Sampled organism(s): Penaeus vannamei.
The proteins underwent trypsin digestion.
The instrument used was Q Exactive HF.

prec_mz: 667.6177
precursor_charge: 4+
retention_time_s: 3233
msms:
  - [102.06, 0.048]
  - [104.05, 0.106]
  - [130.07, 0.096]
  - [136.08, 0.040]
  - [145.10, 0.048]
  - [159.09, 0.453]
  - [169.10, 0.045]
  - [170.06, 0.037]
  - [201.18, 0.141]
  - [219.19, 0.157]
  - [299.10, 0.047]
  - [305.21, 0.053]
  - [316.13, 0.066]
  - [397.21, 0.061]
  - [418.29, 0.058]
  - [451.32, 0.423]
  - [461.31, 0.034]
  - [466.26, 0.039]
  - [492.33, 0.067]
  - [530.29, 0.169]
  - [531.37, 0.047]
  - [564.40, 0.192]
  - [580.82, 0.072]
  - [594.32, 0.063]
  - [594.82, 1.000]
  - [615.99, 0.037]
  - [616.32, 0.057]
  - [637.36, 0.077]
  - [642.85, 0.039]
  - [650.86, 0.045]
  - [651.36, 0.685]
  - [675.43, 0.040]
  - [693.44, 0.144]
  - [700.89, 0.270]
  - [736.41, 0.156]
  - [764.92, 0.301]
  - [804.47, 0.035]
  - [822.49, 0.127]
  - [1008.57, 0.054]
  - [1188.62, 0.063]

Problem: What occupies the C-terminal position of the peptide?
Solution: It is lysine (K).

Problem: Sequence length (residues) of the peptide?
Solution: 18 amino acid residues.

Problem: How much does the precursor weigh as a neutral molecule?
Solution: The m/z less the proton mass (1.00728), all multiplied by 4, is 2666.442 Da.

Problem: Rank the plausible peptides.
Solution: [iTRAQ8plex]-RPQSSAQEIVAGMWEELK[iTRAQ8plex]
Reliability: high, 99%

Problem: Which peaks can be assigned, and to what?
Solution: 451.32 is y1; 564.40 is y2; 693.44 is y3; 822.49 is y4; 1008.57 is y5; 461.31 is b1; 466.26 is b6(2+); 530.29 is b7(2+); 1188.62 is b8; 594.82 is b8(2+); 651.36 is b9(2+); 700.89 is b10(2+); 736.41 is b11(2+); 764.92 is b12(2+); 675.43 is y3-H2O; 804.47 is y4-H2O; 642.85 is b9-NH3(2+); 316.13 is internal-WE; 102.06 is immonium E; 104.05 is immonium M; 159.09 is immonium W

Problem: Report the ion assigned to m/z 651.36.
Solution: The ion at m/z 651.36 is b9(2+), corresponding to the first 9 residues (RPQSSAQEI), charge 2+.